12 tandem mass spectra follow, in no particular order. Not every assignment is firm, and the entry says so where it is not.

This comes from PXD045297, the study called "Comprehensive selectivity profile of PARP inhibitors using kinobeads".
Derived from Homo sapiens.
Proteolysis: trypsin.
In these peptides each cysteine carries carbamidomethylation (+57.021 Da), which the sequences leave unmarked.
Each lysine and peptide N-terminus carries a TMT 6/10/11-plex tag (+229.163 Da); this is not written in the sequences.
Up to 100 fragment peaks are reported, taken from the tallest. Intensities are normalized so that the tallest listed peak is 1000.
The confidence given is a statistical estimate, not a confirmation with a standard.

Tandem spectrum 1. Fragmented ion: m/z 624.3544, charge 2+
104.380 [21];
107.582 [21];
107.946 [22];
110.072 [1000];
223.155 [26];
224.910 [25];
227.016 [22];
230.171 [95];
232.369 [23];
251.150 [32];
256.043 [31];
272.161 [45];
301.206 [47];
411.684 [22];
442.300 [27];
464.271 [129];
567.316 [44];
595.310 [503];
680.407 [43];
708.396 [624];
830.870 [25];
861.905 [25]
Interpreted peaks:
301.206  b1
464.271  b2
595.310  b3
708.396  b4
272.161  y3-H2O
567.316  a3
223.155  int(LH-CO)
251.150  int(LH)
110.072  imm H
230.171  whole tag
What it could be:
1. AYMLHIGTL [90%]
PTMs: only the fixed ones | Cleavages seen: 4 of 8 | Organism: Homo sapiens

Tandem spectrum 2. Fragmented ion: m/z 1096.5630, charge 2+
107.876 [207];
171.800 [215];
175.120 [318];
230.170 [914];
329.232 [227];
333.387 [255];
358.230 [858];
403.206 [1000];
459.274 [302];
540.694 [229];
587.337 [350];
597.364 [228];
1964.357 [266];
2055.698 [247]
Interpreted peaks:
175.120  y1
403.206  y3
358.230  b1
459.274  b2
587.337  b3
230.170  whole tag
What it could be:
1. QTQISETNVILSMDNNR [90%]
PTMs: only the fixed ones | Cleavages seen: 5 of 16 | Organism: Homo sapiens

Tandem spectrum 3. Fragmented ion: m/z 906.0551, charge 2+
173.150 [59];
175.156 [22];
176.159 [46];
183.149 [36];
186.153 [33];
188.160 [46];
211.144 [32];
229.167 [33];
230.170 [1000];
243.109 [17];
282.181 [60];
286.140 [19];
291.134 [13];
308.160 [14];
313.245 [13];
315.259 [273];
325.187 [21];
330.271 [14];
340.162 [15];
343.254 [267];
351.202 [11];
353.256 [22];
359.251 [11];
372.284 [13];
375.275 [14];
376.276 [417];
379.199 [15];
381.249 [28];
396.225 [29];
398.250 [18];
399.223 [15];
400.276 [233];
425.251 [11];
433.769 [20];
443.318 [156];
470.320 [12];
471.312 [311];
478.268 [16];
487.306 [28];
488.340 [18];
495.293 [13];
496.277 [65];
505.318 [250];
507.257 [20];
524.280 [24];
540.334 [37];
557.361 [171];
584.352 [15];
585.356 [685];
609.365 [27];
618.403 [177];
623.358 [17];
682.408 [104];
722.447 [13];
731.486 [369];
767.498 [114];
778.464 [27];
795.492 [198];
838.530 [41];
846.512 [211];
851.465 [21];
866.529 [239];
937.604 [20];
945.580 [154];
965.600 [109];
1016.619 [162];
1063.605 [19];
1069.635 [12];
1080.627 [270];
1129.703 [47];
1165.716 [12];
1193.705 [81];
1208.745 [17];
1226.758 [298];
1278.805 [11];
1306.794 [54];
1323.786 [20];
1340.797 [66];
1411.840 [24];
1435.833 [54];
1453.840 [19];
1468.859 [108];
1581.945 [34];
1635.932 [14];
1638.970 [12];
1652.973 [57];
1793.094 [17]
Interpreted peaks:
376.276  y1
505.318  y2
618.403  y3
731.486  y4
846.512  y5
945.580  y6
1016.619  y7
1129.703  y8
1226.758  y9
1340.797  y10
1411.840  y11
1468.859  y12
343.254  b1
400.276  b2
471.312  b3
585.356  b4
682.408  b5
795.492  b6
866.529  b7
965.600  b8
1080.627  b9
1193.705  b10
1306.794  b11
1435.833  b12
359.251  y1-NH3
487.306  y2-H2O
1208.745  y9-H2O
778.464  b6-NH3
1063.605  b9-NH3
315.259  a1
372.284  a2
443.318  a3
557.361  a4
767.498  a6
838.530  a7
937.604  a8
1165.716  a10
1278.805  a11
183.149  int(PL-CO)
211.144  int(PL)
243.109  int(GAN)
282.181  int(PLA)
286.140  int(AVD)
325.187  int(NPL)
340.162  int(GANP)
381.249  int(PLAV)
396.225  int(ANPL)
399.223  int(LAVD)
496.277  int(PLAVD)
609.365  int(PLAVDL)
230.170  whole tag
What it could be:
1. IGANPLAVDLLEK [99%]
PTMs: only the fixed ones | Cleavages seen: 12 of 12 | Organism: Homo sapiens

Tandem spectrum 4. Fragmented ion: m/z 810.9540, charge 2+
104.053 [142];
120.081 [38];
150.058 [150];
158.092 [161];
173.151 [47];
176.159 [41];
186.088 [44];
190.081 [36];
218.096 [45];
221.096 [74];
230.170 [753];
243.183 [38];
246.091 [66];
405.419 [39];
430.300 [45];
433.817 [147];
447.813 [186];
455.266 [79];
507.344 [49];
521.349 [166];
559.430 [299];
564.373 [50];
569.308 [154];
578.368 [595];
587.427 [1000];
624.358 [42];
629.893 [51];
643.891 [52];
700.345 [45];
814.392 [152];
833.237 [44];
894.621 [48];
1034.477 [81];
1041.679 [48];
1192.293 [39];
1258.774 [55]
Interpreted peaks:
150.058  y1
221.096  y2
1034.477  y9
587.427  b1
894.621  b4
1041.679  b5
521.349  b5^2
578.368  b6^2
643.891  b7^2
559.430  a1
158.092  int(NA-CO)
186.088  int(NA)
218.096  int(NM-CO)
246.091  int(NM)
455.266  int(PPLF)
569.308  int(PPLFN)
700.345  int(PPLFNM)
104.053  imm M
120.081  imm F
230.170  whole tag
What it could be:
1. KPPLFNMNAM [99%]
PTMs: only the fixed ones | Cleavages seen: 7 of 9

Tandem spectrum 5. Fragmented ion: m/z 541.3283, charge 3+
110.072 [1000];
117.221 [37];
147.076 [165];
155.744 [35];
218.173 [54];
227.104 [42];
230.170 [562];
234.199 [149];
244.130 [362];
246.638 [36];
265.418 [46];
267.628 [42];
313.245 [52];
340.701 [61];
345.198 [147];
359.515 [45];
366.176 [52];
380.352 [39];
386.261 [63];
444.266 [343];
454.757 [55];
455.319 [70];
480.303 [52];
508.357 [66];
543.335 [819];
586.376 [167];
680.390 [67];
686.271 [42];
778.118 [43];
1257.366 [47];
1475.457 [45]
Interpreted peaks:
147.076  y1
244.130  y2
345.198  b1
444.266  b2
543.335  b3
680.390  b4
340.701  b4^2
454.757  b6^2
227.104  y2-NH3
366.176  int(HLD)
455.319  int(KP)
586.376  int(DLK)
110.072  imm H
230.170  whole tag
What it could be:
1. DVVHLDLKPQ [99%]
PTMs: only the fixed ones | Cleavages seen: 7 of 9 | Organism: Homo sapiens

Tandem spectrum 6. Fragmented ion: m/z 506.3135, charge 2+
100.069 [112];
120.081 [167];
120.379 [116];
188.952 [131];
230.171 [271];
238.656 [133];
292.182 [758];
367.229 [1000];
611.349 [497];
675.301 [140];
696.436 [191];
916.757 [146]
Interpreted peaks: no assignments
What it could be: none found

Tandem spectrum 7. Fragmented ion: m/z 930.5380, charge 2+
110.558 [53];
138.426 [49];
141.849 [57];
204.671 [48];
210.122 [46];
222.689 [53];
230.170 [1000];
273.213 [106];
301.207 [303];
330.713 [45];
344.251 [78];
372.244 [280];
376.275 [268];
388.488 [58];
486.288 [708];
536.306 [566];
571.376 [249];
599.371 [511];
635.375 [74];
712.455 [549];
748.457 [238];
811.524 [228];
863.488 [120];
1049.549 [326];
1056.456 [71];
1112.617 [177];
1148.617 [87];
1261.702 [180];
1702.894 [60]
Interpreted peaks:
376.275  y1
536.306  y2
635.375  y3
748.457  y4
863.488  y5
1049.549  y7
1148.617  y8
1261.702  y9
301.207  b1
372.244  b2
486.288  b3
599.371  b4
712.455  b5
811.524  b6
1112.617  b9
273.213  a1
344.251  a2
571.376  a4
230.170  whole tag
What it could be:
1. AANILVGEN(deam)LVCK [99%]
PTMs: deamidation on N9 | Cleavages seen: 11 of 12

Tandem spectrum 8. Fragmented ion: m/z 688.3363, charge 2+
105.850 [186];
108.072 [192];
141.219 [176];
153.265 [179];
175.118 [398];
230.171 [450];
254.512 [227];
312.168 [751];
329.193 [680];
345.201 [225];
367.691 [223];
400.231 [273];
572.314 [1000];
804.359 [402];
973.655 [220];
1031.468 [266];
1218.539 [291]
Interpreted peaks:
175.118  y1
329.193  y3
400.231  y4
572.314  y6
1031.468  y11
345.201  b1
804.359  b6
312.168  y3-NH3
230.171  whole tag
What it could be:
1. DTGGEDTAAPGR [90%]
PTMs: only the fixed ones | Cleavages seen: 5 of 11 | Organism: Homo sapiens

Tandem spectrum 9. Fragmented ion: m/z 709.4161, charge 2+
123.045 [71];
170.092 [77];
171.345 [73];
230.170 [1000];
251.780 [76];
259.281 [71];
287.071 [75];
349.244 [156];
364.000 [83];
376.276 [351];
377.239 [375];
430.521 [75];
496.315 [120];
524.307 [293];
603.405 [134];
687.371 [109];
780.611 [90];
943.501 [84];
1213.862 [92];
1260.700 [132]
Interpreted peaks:
376.276  y1
603.405  y3
377.239  b1
524.307  b2
687.371  b3
349.244  a1
496.315  a2
230.170  whole tag
What it could be:
1. FFYQQVK [99%]
PTMs: only the fixed ones | Cleavages seen: 5 of 6 | Organism: Homo sapiens

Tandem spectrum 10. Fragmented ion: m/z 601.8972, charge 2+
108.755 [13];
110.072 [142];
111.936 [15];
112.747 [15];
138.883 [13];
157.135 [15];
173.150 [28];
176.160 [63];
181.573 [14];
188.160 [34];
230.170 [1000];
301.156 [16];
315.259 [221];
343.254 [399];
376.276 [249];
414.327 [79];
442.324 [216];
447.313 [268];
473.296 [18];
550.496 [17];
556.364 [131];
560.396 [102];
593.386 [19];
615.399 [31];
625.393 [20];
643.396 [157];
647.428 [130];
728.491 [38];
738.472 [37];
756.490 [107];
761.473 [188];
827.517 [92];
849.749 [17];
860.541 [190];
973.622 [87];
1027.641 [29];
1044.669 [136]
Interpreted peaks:
376.276  y1
447.313  y2
560.396  y3
647.428  y4
761.473  y5
860.541  y6
343.254  b1
442.324  b2
556.364  b3
643.396  b4
827.517  b6
625.393  b4-H2O
738.472  b5-H2O
315.259  a1
414.327  a2
615.399  a4
593.386  p-NH3^2
230.170  whole tag
What it could be:
1. LVNSIAK [99%]
PTMs: only the fixed ones | Cleavages seen: 6 of 6 | Organism: Homo sapiens

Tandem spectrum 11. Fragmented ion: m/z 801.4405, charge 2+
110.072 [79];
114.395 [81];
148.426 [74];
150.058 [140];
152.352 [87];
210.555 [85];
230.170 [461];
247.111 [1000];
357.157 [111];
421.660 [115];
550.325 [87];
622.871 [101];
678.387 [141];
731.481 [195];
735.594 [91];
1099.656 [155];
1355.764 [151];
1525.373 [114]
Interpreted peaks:
150.058  y1
247.111  y2
731.481  b3
1099.656  b7
550.325  b7^2
1355.764  b10
678.387  b10^2
357.157  y3-H2O
230.170  whole tag
What it could be:
1. GSKPVGDGAQPM [85%]
PTMs: only the fixed ones | Cleavages seen: 4 of 11 | Organism: Homo sapiens

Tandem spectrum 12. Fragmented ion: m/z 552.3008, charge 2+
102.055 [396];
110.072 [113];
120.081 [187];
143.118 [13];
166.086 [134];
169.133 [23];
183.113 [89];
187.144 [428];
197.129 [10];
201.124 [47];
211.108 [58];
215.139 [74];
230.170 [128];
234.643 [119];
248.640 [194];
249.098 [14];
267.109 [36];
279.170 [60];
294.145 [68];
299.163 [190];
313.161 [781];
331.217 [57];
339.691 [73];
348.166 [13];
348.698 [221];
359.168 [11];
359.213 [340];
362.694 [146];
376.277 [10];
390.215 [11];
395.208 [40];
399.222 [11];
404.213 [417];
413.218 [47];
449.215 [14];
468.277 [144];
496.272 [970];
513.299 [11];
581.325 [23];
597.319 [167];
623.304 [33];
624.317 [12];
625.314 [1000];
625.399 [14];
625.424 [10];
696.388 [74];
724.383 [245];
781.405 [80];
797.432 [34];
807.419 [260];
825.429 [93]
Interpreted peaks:
166.086  y1
279.170  y2
359.213  b1
496.272  b2
625.314  b3
724.383  b4
362.694  b4^2
825.429  b5
413.218  b5^2
807.419  b5-H2O
404.213  b5-H2O^2
331.217  a1
468.277  a2
597.319  a3
696.388  a4
797.432  a5
183.113  int(VT-H2O)
187.144  int(TI-CO)
197.129  int(TI-H2O)
201.124  int(VT)
215.139  int(TI)
249.098  int(HE-H2O)
267.109  int(HE)
102.055  imm E
110.072  imm H
120.081  imm F
230.170  whole tag
What it could be:
1. EHEVTIF [98%]
PTMs: only the fixed ones | Cleavages seen: 6 of 6 | Organism: Homo sapiens